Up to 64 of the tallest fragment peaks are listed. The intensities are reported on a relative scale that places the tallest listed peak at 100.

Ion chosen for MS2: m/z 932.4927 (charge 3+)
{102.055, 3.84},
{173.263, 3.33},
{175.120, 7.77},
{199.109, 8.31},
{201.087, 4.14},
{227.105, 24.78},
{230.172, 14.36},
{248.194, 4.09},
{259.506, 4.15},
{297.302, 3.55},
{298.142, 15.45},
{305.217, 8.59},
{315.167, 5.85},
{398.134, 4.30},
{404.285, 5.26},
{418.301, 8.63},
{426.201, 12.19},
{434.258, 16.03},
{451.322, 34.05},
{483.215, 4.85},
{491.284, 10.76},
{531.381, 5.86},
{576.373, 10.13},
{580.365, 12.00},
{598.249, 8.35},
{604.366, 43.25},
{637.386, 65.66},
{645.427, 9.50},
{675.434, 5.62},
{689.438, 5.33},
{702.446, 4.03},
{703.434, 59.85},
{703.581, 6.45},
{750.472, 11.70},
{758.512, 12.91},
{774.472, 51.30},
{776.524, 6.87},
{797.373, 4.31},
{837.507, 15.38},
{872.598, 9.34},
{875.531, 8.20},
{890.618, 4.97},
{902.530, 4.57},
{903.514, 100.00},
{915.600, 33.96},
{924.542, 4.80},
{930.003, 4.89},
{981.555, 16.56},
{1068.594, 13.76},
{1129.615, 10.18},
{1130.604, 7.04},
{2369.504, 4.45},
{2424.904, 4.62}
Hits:
#1 (tmtpro)-EGLVAEPEAQGDGGLSGSSLGEK(tmtpro) 0.99
Backbone bonds with an ion: 15 of 22 | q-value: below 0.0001 | Protein: Proline-rich coiled-coil 2B (Prrc2b, F8WHT3) | Location: 1401-1423 | Protein's organism: Mus musculus | Precursor neutral mass: 2794.456 Da | Order not shown by the fragments: P7-E8, A9-L15
Peak identities: 903.514 (b6+), 637.386 (y3+), 703.434 (b4+), 774.472 (b5+), 604.366 (b3+), 451.322 (y1+), 227.105 (int. EP), 981.555 (y7+), 434.258 (b1+), 298.142 (int. AEP), 837.507 (y5+), 1068.594 (y8+), 426.201 (int. PEAQ), 580.365 (y2+), 750.472 (y4+), 491.284 (b2+), 1129.615 (b8+), 576.373 (a3+), 305.217 (tag ion), 598.249 (int. PEAQGD), 199.109 (int. EP-CO), 315.167 (int. GGLS), 924.542 (y6+), 201.087 (int. AE), 102.055 (Imm-E)

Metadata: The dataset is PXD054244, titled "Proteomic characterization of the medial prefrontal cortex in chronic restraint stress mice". The analysed material came from Mus musculus. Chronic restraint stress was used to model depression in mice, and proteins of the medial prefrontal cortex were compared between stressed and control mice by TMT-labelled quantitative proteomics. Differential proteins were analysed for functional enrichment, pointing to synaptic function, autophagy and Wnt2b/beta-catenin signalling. Sample details: material: medial prefrontal cortex. The protease used was trypsin. What were the spectra measured on? Orbitrap Fusion Lumos.